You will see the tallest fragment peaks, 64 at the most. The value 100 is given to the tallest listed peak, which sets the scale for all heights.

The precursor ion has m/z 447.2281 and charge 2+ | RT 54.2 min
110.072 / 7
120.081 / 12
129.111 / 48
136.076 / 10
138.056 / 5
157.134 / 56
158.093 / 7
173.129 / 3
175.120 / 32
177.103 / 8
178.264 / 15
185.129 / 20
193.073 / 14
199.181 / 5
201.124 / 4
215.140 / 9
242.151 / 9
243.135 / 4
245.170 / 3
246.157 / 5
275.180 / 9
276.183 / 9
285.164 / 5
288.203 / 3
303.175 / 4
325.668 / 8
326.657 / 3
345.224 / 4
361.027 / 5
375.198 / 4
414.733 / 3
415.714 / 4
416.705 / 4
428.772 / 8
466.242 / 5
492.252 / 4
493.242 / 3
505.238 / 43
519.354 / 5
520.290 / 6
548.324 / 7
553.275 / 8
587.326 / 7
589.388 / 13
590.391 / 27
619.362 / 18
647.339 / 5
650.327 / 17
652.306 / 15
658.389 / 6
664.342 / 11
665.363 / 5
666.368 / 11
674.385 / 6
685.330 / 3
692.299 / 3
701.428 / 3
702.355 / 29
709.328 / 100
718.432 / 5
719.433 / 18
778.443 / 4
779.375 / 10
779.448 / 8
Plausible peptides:
* ALGFGGSER (confidence 95%)
Calculated monoisotopic mass: 892.4403 Da; Error: +1.5 ppm; Protein's organism: Rhizobium etli; Measured neutral mass: 892.442 Da; Order not fixed by the main ion series: A1-L2, G5-E8
Fragment matches:
110.072 / 7 = ?
120.081 / 12 = F immonium
129.111 / 48 = ?
136.076 / 10 = ?
138.056 / 5 = ?
157.134 / 56 = a2
158.093 / 7 = y1-NH3
173.129 / 3 = ?
175.120 / 32 = y1
177.103 / 8 = ?
178.264 / 15 = ?
185.129 / 20 = b2
193.073 / 14 = ?
199.181 / 5 = ?
201.124 / 4 = ?
215.140 / 9 = ?
242.151 / 9 = b3
243.135 / 4 = ?
245.170 / 3 = ?
246.157 / 5 = ?
275.180 / 9 = ?
276.183 / 9 = ?
285.164 / 5 = ?
288.203 / 3 = ?
303.175 / 4 = ?
325.668 / 8 = ?
326.657 / 3 = y6++
345.224 / 4 = ?
361.027 / 5 = ?
375.198 / 4 = ?
414.733 / 3 = ?
415.714 / 4 = ?
416.705 / 4 = ?
428.772 / 8 = ?
466.242 / 5 = ?
492.252 / 4 = ?
493.242 / 3 = ?
505.238 / 43 = y5
519.354 / 5 = ?
520.290 / 6 = ?
548.324 / 7 = ?
553.275 / 8 = ?
587.326 / 7 = ?
589.388 / 13 = ?
590.391 / 27 = ?
619.362 / 18 = ?
647.339 / 5 = ?
650.327 / 17 = ?
652.306 / 15 = y6
658.389 / 6 = ?
664.342 / 11 = ?
665.363 / 5 = ?
666.368 / 11 = ?
674.385 / 6 = ?
685.330 / 3 = ?
692.299 / 3 = y7-NH3
701.428 / 3 = ?
702.355 / 29 = ?
709.328 / 100 = y7
718.432 / 5 = ?
719.433 / 18 = ?
778.443 / 4 = ?
779.375 / 10 = ?
779.448 / 8 = ?

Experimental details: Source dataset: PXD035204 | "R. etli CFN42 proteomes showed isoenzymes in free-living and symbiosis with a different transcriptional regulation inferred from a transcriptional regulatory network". Material from Rhizobium etli CFN 42 was analysed. Sample conditions: strain: CFN42; material: free-living cells; setting: free-living culture; time: 6 h growth; medium: minimal medium with ammonium chloride and succinate. The peptides result from digestion with trypsin. The instrument was LTQ, and the fragmentation method was HCD.